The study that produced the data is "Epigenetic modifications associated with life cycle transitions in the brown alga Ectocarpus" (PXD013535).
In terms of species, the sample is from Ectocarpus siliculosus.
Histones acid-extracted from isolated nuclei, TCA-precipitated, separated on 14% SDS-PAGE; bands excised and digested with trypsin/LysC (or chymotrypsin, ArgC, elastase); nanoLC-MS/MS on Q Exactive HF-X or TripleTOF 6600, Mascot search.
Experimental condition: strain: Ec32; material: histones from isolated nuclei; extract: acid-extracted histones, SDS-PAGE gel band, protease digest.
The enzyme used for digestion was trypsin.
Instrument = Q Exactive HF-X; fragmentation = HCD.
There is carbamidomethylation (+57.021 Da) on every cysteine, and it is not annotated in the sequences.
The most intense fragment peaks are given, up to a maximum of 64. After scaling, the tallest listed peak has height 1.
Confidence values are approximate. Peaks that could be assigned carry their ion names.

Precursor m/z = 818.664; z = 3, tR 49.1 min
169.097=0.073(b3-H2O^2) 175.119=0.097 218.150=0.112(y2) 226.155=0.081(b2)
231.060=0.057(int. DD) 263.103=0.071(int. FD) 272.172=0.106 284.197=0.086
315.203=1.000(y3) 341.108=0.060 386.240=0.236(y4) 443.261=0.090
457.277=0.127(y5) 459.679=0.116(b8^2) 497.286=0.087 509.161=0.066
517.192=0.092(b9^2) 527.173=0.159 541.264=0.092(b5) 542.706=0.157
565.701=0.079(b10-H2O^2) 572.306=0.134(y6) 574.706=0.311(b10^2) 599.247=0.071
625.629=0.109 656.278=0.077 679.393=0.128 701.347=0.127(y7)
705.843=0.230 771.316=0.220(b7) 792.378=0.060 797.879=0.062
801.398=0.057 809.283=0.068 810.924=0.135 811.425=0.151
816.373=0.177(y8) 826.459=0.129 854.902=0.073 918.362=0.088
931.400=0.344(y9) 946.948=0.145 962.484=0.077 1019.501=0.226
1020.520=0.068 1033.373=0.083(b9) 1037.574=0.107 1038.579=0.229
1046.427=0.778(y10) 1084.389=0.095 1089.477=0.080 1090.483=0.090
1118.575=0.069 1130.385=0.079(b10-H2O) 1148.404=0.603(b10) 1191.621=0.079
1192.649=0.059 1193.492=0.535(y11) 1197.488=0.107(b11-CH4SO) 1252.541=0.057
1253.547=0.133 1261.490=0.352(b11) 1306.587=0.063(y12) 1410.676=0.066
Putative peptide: KPEADDDM[+15.9949]DDLFDDDEDAAPAK (99%)
Modified residues: oxidation on M8 | Explained intensity: 61% | Backbone bonds with an ion: 16 of 21 | From protein: Translation elongation factor EF1B beta/delta subunit guanine nucleotide exchange domain-containing protein (Esi_0100_0099, D8LCD3) | Protein's organism: Ectocarpus siliculosus | Order not shown by the fragments: K1-P2, E3-D5, A21-K22
Probably mixed in: RTSVQGQTGAHATDPSNTTVFVGGINDSVTEK (4+, m/z 819.40): y7 792.38, y9 962.48, y10 1019.50, y11 1118.58, b14 1410.68